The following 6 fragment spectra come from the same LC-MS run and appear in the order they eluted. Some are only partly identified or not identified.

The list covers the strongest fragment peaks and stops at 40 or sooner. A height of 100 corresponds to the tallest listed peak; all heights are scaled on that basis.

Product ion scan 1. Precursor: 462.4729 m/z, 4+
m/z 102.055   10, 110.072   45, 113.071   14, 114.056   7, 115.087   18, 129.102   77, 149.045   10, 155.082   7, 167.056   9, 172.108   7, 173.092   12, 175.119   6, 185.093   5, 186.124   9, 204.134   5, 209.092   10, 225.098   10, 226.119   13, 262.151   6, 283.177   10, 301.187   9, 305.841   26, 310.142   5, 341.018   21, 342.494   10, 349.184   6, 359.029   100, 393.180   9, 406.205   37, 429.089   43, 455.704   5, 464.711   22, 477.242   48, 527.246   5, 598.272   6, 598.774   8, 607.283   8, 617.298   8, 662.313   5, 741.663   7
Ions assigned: 175.119 [y1], 262.151 [y2], 349.184 [y3], 406.205 [y4], 477.242 [y5], 225.098 [b2], 662.313 [b6], 464.711 [b8(2+)], 310.142 [b8(3+)], 342.494 [b9(3+)], 607.283 [b11(2+)], 455.704 [b8-18(2+)], 598.272 [b11-18(2+)], 102.055 [imm. E], 110.072 [imm. H], 598.774 [b11-18(2+) 13C]
Best match: HSGSRHHEPSTRAGSSR via the M+1 peak [fairly confident, 90%]
Modifications: none
Molecular formula: C72H116N32O26
Theoretical neutral mass: 1844.8739 Da
Share of listed intensity explained: 35%
Protein's organism: Homo sapiens

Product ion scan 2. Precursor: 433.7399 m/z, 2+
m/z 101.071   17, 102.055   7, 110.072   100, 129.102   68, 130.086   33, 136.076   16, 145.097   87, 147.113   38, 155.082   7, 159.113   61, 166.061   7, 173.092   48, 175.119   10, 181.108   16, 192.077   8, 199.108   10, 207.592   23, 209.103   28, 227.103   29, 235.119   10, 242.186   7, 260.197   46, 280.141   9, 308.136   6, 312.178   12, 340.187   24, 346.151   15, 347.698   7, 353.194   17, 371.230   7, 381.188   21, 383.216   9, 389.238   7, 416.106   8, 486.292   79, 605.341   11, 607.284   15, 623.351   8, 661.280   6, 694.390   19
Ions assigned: 147.113 [y1], 260.197 [y2], 389.238 [y3], 486.292 [y4], 623.351 [y5], 312.178 [y5(2+)], 694.390 [y6], 347.698 [y6(2+)], 383.216 [y7(2+)], 173.092 [b2], 381.188 [b4], 607.284 [b6], 129.102 [y1-18], 130.086 [y1-17], 242.186 [y2-18], 371.230 [y3-18], 605.341 [y5-18], 155.082 [b2-18], 145.097 [a2], 353.194 [a4], 181.108 [int. AH-28], 199.108 [int. PE-28], 209.103 [int. AH], 227.103 [int. PE], 235.119 [int. HP], 280.141 [int. AAH], 340.187 [int. PEL], 102.055 [imm. E], 110.072 [imm. H]
Best match: TAAHPELK [confident, 99%]
Modifications: none
Molecular formula: C38H63N11O12
Theoretical neutral mass: 865.4658 Da
Share of listed intensity explained: 82%

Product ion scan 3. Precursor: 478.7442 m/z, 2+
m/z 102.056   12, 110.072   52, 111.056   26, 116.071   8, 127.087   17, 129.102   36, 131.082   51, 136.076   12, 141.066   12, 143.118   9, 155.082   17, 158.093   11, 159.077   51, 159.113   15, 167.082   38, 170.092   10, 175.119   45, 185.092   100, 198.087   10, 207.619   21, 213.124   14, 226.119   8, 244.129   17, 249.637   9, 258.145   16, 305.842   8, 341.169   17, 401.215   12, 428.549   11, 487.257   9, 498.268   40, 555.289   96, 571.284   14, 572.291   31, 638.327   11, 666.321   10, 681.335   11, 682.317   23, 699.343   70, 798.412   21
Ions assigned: no assignments
Best match: unknown

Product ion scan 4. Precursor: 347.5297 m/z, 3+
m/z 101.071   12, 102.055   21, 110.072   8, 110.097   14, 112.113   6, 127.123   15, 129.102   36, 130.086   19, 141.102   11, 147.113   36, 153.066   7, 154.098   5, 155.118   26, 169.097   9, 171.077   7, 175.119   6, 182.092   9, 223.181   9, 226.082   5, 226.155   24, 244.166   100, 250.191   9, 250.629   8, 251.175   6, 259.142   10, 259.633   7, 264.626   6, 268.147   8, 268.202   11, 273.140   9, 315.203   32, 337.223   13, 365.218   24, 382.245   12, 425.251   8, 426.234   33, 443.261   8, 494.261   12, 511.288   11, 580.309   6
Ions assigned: 147.113 [y1], 244.166 [y2], 315.203 [y3], 443.261 [y4], 155.118 [b1], 268.202 [b2], 382.245 [b3], 511.288 [b4], 129.102 [y1-18], 130.086 [y1-17], 226.155 [y2-18], 425.251 [y4-18], 426.234 [y4-17], 250.191 [b2-18], 251.175 [b2-17], 365.218 [b3-17], 494.261 [b4-17], 580.309 [b5-18], 127.123 [a1], 141.102 [int. AP-28], 169.097 [int. AP], 101.071 [imm. Q], 102.055 [imm. E]
Best match: (+26.02)-KLNESQAPK [fairly confident, 90%]
Modifications: an acetaldehyde adduct on the N-terminus
Theoretical neutral mass: 1039.5662 Da
Share of listed intensity explained: 78%
Protein's organism: Staphylococcus aureus

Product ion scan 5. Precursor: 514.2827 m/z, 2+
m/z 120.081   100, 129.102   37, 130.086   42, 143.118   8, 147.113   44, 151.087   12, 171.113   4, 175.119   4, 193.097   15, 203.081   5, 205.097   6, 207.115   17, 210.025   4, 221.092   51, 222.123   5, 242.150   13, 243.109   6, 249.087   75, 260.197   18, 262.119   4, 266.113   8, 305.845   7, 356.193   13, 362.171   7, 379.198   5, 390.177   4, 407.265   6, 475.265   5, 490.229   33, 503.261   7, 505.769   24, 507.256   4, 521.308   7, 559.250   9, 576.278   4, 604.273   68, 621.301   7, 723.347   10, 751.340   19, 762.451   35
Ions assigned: 147.113 [y1], 260.197 [y2], 407.265 [y3], 521.308 [y4], 762.451 [y6], 266.113 [b2], 379.198 [b3], 507.256 [b4], 621.301 [b5], 129.102 [y1-18], 130.086 [y1-17], 249.087 [b2-17], 362.171 [b3-17], 490.229 [b4-17], 604.273 [b5-17], 751.340 [b6-17], 505.769 [precursor-17(2+)], 242.150 [int. LQ], 243.109 [int. QN], 262.119 [int. NF], 356.193 [int. LQN], 390.177 [int. QNF], 503.261 [int. LQNF], 120.081 [imm. F]
Best match: KDLQNFLK with a sodium ion in place of a proton (+21.982 Da) (unlocalised) [fairly confident, 90%]
Protein's organism: Homo sapiens

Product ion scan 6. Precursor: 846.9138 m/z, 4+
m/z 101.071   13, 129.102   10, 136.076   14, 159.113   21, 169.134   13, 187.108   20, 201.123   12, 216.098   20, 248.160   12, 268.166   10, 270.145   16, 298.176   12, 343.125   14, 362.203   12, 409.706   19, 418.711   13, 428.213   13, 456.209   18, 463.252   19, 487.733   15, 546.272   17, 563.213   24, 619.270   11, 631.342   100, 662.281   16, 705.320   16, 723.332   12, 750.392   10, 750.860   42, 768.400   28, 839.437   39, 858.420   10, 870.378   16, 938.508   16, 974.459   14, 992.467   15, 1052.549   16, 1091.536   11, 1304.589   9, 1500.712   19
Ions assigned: 248.160 [y2], 362.203 [y3], 463.252 [y4], 631.342 [y6], 768.400 [y7], 839.437 [y8], 938.508 [y9], 1052.549 [y10], 1304.589 [y12], 1500.712 [y14], 750.860 [y14(2+)], 216.098 [b2], 723.332 [b7], 129.102 [y1-18], 750.392 [y7-18], 343.125 [b4-17], 456.209 [b5-17], 619.270 [b6-17], 705.320 [b7-18], 992.467 [b10-18], 1091.536 [b11-18], 101.071 [a1], 159.113 [int. SV-28], 187.108 [int. SV], 201.123 [int. SL], 270.145 [int. PAT], 298.176 [int. PVT], 563.213 [int. PVTC(+47.98)N], 662.281 [int. PVTC(+47.98)NV], 136.076 [imm. Y]
Best match: QSSGLYSLSSVVSVTSSSQPVTC(+47.98)NVAHPATNTK [doubtful, 30%]

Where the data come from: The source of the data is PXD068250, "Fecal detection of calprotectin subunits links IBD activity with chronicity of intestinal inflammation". Material from Homo sapiens was analysed. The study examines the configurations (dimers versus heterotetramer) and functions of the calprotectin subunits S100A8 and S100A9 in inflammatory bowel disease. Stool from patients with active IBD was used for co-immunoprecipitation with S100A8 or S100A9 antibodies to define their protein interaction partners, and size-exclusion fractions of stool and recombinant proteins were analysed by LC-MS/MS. Cleaved with trypsin. How were the spectra acquired? On Orbitrap Eclipse, using HCD.